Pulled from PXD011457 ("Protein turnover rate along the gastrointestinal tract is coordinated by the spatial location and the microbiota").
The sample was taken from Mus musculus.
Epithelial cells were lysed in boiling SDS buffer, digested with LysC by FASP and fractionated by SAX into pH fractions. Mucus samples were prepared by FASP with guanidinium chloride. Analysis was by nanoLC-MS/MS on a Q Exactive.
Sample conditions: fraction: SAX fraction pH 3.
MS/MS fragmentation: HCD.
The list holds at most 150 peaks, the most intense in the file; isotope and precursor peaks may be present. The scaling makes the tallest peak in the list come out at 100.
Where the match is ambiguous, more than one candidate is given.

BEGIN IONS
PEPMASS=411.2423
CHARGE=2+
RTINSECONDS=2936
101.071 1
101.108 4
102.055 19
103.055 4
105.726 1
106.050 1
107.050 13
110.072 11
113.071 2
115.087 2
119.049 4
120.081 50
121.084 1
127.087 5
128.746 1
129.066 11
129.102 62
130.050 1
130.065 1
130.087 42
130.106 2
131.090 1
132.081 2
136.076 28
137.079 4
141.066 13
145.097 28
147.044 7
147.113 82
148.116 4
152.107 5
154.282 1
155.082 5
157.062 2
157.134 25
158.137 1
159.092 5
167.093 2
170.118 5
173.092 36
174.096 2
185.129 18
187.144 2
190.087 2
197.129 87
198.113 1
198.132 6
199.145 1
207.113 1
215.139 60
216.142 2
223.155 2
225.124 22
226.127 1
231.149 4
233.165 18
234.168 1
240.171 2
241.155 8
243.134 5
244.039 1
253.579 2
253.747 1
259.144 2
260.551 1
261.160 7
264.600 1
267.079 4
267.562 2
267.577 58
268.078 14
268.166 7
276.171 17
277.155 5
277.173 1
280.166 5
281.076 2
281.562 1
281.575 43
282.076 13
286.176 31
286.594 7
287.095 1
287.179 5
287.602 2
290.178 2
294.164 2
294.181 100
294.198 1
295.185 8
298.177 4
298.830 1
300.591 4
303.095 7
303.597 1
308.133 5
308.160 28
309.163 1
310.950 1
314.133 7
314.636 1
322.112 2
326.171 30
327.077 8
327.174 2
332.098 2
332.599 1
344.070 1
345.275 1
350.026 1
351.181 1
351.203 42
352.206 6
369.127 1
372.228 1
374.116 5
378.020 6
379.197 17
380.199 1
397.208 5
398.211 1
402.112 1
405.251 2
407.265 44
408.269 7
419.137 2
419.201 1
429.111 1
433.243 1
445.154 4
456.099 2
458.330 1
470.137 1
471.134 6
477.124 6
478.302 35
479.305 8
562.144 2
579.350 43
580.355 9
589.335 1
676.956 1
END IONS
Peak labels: imm. K 101.108, a1 102.055, imm. F 120.081, imm. F M+1 121.084, y1-18 129.102, y1-17 130.087, y1-17 M+1 131.090, int TA-28 145.097, y1 147.113, y1 M+1 148.116, int TA-18 155.082, int AL-28 157.134, int AL-28 M+1 158.137, int TA 173.092, int TA M+1 174.096, int AL 185.129, a2 215.139, a2 M+1 216.142, b2-18 225.124, b2-18 M+1 226.127, int LF-28 233.165, int LF-28 M+1 234.168, b2 243.134, int LF 261.160, int LTA-18 268.166, y2-18 276.171, y2-17 277.155, y2-18 M+1 277.173, int LTA 286.176, int LTA M+1 287.179, y5(2+) 290.178, y2 294.181, y2 M+1 295.185, b3-18 326.171, b3-18 M+1 327.174, b4-18 397.208, b4-18 M+1 398.211, y3 407.265, y3 M+1 408.269, int TALF 433.243, y4 478.302, y4 M+1 479.305, y5 579.350, y5 M+1 580.355
First choice: ELTALFK (confidence 95%)
Mods: none
Mass error: +0.7 ppm
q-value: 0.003
Stretches of unproven order: E1-L2